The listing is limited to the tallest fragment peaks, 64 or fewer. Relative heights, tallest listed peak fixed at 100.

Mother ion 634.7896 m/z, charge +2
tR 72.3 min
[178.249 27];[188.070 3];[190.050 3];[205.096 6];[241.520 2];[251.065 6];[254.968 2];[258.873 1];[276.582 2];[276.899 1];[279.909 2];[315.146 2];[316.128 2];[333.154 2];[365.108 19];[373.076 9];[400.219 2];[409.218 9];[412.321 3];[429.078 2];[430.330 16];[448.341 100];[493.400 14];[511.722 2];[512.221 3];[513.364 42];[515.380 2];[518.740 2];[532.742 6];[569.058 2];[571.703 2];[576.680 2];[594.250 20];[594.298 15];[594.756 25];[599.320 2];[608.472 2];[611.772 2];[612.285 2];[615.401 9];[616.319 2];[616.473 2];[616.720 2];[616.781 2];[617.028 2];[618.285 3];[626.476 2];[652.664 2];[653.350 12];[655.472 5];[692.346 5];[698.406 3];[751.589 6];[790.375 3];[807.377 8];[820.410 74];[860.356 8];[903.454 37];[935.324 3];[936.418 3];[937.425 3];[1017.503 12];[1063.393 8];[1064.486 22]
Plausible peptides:
1. GTHLPWDEQW: 90%
Monoisotopic mass: 1267.5622 Da
Explained intensity: 13%
Backbone bonds with an ion: 5 of 9
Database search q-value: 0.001
Organism: Homo sapiens
Precursor neutral mass: 1267.565 Da
Peak assignments:
205.10	y1
315.15	y2-H2O
316.13	y2-NH3
333.15	y2
409.22	b4
532.74	b9(2+)
692.35	b6
807.38	b7
860.36	y6
936.42	b8
937.43	b8 M+1
1064.49	b9

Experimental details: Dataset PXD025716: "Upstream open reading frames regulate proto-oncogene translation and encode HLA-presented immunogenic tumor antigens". Organism: Homo sapiens. Conditions of this sample: material: CD34-enriched hematopoietic progenitor cells from mobilized blood; clinical group: benign (no hematological malignancy); extract: HLA class I peptides (W6/32 immunoaffinity); method: nano-LC-MS/MS, Orbitrap Fusion Lumos, CID, positive. Undigested sample; no protease applied. Frag. method: CID.